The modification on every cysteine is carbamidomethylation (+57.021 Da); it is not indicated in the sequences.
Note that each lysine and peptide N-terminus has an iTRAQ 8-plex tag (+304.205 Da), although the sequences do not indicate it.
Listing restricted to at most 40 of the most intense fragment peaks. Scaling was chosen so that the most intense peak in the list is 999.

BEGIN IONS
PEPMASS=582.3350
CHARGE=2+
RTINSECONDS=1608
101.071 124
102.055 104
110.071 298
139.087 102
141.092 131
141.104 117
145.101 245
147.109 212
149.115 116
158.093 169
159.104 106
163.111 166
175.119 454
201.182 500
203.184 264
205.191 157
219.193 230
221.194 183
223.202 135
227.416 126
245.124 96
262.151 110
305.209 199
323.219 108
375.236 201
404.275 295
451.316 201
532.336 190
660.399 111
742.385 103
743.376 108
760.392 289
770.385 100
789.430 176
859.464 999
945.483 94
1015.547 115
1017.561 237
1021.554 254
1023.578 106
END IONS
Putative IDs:
- VQQELSR - 0.99
Modified residues: only the fixed ones; Calculated monoisotopic mass: 1162.6613 Da; Share of listed intensity explained: 31%; Cleavages seen: 6 of 6; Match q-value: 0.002; Measured neutral mass: 1162.655 Da; Order taken from the database: none
Fragment matches: 101.071 [imm. Q] | 102.055 [imm. E] | 158.093 [y1-NH3+] | 175.119 [y1+] | 245.124 [y2-NH3+] | 262.151 [y2+] | 375.236 [y3+] | 404.275 [b1+] | 532.336 [b2+] | 660.399 [b3+] | 742.385 [y6-H2O+] | 743.376 [y6-NH3+] | 760.392 [y6+] | 789.430 [b4+]

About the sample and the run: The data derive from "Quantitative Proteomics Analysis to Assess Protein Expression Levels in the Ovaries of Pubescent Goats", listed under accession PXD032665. The sample is from Capra hircus. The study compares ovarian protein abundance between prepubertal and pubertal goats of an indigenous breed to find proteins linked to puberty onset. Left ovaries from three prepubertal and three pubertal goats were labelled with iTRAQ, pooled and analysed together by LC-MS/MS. Experimental condition: strain: Anhui white goat; material: ovary; itraq mix: prepubertal and pubertal ovaries. Enzyme: trypsin. Instrument: Q Exactive HF.